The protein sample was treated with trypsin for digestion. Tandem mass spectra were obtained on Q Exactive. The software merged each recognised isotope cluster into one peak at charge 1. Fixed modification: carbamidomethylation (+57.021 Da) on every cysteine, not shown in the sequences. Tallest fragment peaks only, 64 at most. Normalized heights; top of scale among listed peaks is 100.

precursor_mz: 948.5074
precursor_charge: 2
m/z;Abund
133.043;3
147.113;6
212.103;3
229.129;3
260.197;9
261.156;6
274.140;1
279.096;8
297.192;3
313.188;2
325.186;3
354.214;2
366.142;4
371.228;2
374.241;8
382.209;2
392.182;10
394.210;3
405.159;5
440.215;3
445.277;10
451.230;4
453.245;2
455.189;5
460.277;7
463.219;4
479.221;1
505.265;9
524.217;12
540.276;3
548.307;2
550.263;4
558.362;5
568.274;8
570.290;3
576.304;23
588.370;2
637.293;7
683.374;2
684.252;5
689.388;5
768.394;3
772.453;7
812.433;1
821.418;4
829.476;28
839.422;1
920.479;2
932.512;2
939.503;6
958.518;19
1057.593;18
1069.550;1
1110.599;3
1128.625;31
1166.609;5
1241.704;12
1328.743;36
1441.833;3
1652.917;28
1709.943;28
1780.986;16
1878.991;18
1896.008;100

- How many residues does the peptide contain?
  Peptide length = 20 residues.

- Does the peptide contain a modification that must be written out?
  Modifications to report: none.

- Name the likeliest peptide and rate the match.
  1) DAGPGGLSLAVEGPSKAEIK - high, 99%

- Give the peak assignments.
  147.113 y1 +K, 260.197 y2 +I, 460.277 y4 +AE, 588.370 y5 +K, 772.453 y7 +PS, 829.476 y8 +G, 958.518 y9 +E, 1057.593 y10 +V, 1128.625 y11 +A, 1241.704 y12 +L, 1328.743 y13 +S, 1441.833 y14 +L, 1652.917 y17 +PGG, 1709.943 y18 +G, 1780.986 y19 +A, 455.189 b6, 568.274 b7 +L, 768.394 b9 +SL, 839.422 b10 +A, 371.228 y3-H2O, 1110.599 y11-H2O, 550.263 b7-H2O, 637.293 b8-H2O, 821.418 b10-H2O, 920.479 b11-H2O, 540.276 a7, 939.503 precursor-H2O++, 1896.008 precursor, 212.103 int(GPG), 313.188 int(PSK), 325.186 int(PGGL)